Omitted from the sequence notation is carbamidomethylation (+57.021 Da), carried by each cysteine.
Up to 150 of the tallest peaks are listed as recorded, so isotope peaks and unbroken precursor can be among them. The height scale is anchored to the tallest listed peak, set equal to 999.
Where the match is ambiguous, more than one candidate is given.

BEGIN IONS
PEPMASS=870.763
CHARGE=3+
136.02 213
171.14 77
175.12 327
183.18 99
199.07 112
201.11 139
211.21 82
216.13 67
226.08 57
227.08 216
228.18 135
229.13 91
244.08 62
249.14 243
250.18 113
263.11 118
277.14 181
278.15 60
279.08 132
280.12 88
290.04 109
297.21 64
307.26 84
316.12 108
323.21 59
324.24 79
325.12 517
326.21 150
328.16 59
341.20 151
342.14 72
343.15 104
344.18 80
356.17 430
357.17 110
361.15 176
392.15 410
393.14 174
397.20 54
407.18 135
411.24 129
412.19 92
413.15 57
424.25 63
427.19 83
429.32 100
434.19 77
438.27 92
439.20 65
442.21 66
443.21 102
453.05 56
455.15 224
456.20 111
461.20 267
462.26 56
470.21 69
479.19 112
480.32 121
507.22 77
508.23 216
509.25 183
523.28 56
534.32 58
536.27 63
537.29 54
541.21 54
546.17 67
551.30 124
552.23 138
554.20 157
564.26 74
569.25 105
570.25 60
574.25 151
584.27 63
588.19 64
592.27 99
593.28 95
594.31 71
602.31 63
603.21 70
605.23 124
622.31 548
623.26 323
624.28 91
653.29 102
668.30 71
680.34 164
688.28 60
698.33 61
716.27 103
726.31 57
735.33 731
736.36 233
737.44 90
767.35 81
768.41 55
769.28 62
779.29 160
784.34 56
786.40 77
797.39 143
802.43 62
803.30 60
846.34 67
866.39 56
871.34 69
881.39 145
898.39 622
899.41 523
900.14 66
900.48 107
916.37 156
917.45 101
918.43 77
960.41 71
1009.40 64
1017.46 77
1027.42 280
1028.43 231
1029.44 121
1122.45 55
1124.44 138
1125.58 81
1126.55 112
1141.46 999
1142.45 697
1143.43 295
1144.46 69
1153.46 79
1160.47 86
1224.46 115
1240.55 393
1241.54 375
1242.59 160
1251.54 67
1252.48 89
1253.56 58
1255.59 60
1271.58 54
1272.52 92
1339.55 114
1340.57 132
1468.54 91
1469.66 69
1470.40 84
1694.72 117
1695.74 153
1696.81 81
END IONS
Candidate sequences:
1. LYDLSPLNPEEVVNEYLNFADR (almost certain)
Bond coverage: 17 of 21 | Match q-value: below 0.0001 | Source protein: Adenylosuccinate synthetase (purA, Q10ZD0) | Species: Trichodesmium erythraeum | Measured neutral mass: 2609.267 Da | Order not shown by the fragments: L1-Y2, L4-S5, P6-L7, P9-E10
Fragment assignments:
- Imm-Y, 136.02
- y1, 175.12
- a2, 249.14
- b2, 277.14
- y2, 290.04
- y3-H2O, 343.15
- y3, 361.15
- b3, 392.15
- y4, 508.23
- a5, 564.26
- b5-H2O, 574.25
- b5, 592.27
- y5-NH3, 605.23
- y5, 622.31
- y6, 735.33
- y6 M+1, 736.36
- b7-H2O, 784.34
- b7, 802.43
- y7-NH3, 881.39
- y7, 898.39
- b8, 916.37
- b8 M+1, 917.45
- y8-H2O, 1009.40
- y8, 1027.42
- y8 M+1, 1028.43
- y9-NH3 or b10-H2O, 1124.44
- y9, 1141.46
- y10, 1240.55
- y10 M+1, 1241.54
- b11, 1271.58
- y11, 1339.55
- y12, 1468.54
- y14, 1694.72

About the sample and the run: Sample origin: Trichodesmium erythraeum IMS101. Sample conditions: strain: IMS101. Enzyme used for proteolysis: trypsin. Instrument for these spectra: Orbitrap Fusion. Fragment tolerance: 0.5 m/z.